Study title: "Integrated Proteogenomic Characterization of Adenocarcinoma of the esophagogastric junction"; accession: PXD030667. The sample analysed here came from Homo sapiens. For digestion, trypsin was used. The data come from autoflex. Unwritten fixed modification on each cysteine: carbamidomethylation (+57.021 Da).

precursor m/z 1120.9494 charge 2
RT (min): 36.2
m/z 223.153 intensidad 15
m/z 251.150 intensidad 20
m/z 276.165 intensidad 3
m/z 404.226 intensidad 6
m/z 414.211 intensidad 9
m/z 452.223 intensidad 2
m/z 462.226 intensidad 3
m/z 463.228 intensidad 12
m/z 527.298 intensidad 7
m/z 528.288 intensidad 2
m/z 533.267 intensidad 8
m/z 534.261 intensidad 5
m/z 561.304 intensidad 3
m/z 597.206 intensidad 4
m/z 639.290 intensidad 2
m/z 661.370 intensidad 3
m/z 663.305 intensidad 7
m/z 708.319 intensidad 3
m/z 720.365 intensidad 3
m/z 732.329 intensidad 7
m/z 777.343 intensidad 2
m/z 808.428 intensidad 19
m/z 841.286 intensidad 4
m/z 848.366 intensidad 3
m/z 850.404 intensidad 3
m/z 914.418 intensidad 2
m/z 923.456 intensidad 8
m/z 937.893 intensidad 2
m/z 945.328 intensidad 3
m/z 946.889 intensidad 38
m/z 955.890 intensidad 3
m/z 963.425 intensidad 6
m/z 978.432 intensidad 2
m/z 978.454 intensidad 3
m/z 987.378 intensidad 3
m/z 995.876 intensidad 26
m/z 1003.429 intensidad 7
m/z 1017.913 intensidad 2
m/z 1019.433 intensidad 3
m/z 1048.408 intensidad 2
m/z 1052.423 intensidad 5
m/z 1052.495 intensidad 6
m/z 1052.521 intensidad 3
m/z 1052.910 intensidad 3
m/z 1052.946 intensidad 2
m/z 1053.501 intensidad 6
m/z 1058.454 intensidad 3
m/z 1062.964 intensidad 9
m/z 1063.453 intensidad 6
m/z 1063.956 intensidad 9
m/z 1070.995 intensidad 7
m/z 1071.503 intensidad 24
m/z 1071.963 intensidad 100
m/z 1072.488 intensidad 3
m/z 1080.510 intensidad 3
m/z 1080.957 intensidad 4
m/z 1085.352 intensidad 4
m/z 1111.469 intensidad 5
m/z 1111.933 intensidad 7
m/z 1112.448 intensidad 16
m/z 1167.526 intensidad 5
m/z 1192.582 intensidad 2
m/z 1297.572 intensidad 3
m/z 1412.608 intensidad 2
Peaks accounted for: 276.165 [y2]; 404.226 [y3]; 533.267 [y4]; 661.370 [y5]; 808.428 [y6]; 923.456 [y7]; 1052.495 [y8]; 1167.526 [y9]; 995.876 [y16++]; 1052.423 [y17++]; 251.150 [b2]; 463.228 [b4]; 534.261 [b5]; 663.305 [b6]; 945.328 [b8]; 946.889 [y16-H3PO4++]; 987.378 [y16-NH3++]; 1003.429 [y17-H3PO4++]; 732.329 [b7-H3PO4]; 223.153 [a2]; 1071.963 [precursor-H3PO4++]; 1111.933 [precursor-H2O++]; 1112.448 [precursor-NH3++]
Best hit: HLPDAES[+79.9663]DEDEDFKEQTR [near certain, 99%]
PTMs: phosphorylation on S7 | Theoretical neutral mass: 2239.8907 Da | Intensity explained: 65% | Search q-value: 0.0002 | Source protein: Septin-2 (SEPTIN2, Q15019) | Protein positions: 212-229 | Specificity: one end was not made by the enzyme | Residues whose order the peaks leave open: P3-D4, S7-D8, T17-R18